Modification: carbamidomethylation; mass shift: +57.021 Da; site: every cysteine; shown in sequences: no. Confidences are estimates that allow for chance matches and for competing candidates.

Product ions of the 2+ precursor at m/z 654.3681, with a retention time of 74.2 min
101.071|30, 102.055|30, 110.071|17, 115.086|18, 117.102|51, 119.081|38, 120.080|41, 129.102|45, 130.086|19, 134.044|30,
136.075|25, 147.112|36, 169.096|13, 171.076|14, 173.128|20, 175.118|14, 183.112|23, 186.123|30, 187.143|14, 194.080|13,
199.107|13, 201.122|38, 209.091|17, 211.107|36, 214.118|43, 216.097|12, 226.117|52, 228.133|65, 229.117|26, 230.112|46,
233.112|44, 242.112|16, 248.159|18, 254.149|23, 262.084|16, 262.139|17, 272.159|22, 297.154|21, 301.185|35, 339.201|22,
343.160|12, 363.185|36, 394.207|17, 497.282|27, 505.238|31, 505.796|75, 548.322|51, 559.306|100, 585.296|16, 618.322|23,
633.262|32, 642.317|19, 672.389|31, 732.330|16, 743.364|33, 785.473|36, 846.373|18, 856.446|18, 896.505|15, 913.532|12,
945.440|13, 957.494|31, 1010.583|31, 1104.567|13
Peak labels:
  147.112 y1+
  262.139 y2+
  363.185 y3+
  559.306 y5+
  672.389 y6+
  785.473 y7+
  913.532 y8+
  1010.583 y9+
  505.796 y9++
  129.102 y1-H2O+
  130.086 y1-NH3+
  896.505 y8-NH3+
  497.282 y9-NH3++
  209.091 b2-H2O+
  505.238 b5-H2O+
  618.322 b6-H2O+
  102.055 a1+
  199.107 a2+
  297.154 internal APQ
  339.201 internal PQL
  394.207 internal PAPQ
  101.071 immonium Q
First choice: EPAPQLLPVTDK
Certainty: probable
Precursor error: +6.4 ppm
From protein: Cadherin-1 (CDH1, A0A0E3DBY0)
Protein positions: 629-640
Species: Sparus aurata
Stretches of unproven order: E1-A3, P8-V9

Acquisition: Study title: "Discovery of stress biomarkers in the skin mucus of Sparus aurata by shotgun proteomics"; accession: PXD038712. The sample under study is from Sparus aurata. Sample details: material: skin mucus; treatment: hypoxia. enzyme=trypsin. The instrument in this experiment was Q Exactive.